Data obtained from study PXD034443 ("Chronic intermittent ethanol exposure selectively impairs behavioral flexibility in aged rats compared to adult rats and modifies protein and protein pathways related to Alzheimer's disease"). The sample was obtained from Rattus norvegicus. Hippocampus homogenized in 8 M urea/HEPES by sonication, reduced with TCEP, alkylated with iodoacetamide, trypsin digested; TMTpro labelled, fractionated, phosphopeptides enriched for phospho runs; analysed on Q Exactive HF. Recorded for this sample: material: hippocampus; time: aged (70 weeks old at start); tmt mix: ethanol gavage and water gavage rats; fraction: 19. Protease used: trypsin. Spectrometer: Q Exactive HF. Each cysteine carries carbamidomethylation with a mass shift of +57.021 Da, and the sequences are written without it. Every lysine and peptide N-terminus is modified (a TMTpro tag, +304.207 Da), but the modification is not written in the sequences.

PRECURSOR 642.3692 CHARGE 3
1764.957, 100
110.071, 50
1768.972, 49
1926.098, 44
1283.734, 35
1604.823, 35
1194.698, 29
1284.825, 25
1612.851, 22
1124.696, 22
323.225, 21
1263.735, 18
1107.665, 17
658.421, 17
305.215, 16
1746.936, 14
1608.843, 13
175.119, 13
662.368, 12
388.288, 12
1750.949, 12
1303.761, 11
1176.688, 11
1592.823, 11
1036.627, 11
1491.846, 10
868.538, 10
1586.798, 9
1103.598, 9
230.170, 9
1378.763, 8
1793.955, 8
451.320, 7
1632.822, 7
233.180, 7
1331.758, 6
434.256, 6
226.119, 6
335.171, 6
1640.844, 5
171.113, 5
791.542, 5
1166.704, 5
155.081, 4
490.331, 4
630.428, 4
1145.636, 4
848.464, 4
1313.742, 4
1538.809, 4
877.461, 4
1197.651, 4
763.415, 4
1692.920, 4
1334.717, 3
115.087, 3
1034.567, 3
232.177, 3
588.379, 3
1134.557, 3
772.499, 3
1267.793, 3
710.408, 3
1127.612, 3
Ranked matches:
1) EIN[Deamidated]TNQEALKR: 85%
Chemical formula: C70[13C]14H143N19[15N]4O27
Theoretical neutral mass: 1924.0875 Da
Cleavages seen: 7 of 10
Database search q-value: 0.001
Source protein: V-type proton ATPase 116 kDa subunit a 1 (Atp6v0a1, P25286)
Protein positions: 110-120
Assigned peaks:
- y1, 175.119
- cleaved tag, 305.215
- b1, 434.256
- b3, 662.368
- b4, 763.415
- y4, 791.542
- b5, 877.461
- b7, 1134.557
- y8, 1263.735
- y9, 1378.763
- y10, 1491.846